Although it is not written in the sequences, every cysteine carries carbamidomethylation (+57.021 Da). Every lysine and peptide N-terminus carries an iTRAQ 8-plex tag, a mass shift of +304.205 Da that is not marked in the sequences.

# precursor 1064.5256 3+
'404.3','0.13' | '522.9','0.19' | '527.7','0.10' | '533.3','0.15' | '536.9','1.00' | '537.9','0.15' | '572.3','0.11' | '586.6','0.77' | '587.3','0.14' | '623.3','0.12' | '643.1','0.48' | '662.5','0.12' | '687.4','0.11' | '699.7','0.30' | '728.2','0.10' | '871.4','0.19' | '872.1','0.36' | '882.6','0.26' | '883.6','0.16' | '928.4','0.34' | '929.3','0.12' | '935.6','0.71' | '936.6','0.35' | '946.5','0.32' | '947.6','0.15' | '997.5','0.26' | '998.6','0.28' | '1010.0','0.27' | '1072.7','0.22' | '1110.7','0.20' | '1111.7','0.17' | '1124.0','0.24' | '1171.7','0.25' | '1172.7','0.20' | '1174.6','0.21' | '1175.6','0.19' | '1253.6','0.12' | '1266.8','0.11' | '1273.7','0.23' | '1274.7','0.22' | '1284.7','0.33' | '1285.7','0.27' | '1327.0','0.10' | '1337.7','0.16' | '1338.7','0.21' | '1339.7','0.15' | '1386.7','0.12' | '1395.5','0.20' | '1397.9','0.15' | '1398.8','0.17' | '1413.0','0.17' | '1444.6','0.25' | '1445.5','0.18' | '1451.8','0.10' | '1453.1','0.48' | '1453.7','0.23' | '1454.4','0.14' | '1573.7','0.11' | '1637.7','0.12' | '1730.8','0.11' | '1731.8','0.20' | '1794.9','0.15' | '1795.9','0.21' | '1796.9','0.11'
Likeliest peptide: VEESGEHVILGTGELYLDCVM[Oxidation]HDLR (prob. 99%)
PTMs: oxidation on M21
Cleavages seen: 17 of 24
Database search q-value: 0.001
Measured neutral mass: 3190.555 Da
Fragment assignments: 404.3 (b1), 533.3 (b2), 536.9 (b7++), 586.6 (b8++), 643.1 (b9++), 662.5 (b3), 687.4 (y5), 699.7 (b10++), 728.2 (b11++), 871.4 (b14++), 928.4 (b15++), 935.6 (b6), 936.6 (b6 isotope), 946.5 (y7), 947.6 (y7 isotope), 1010.0 (b16++), 1072.7 (b7), 1124.0 (b18++), 1171.7 (b8), 1172.7 (b8 isotope), 1174.6 (y9), 1175.6 (y9 isotope), 1253.6 (b20++), 1266.8 (b9-H2O), 1284.7 (b9), 1285.7 (b9 isotope), 1327.0 (b21++), 1337.7 (y10), 1395.5 (b22++), 1397.9 (b10), 1453.1 (b23++), 1794.9 (y15)

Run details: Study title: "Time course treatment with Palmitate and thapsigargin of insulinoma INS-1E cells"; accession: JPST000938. The sample comes from Rattus rattus. The sample: material: INS-1E insulinoma cells; strain: INS-1E. Cleaved with trypsin. The instrument was LTQ Orbitrap Velos, and the fragmentation method was CID. MS2 resolution: low (0.5 m/z tolerance).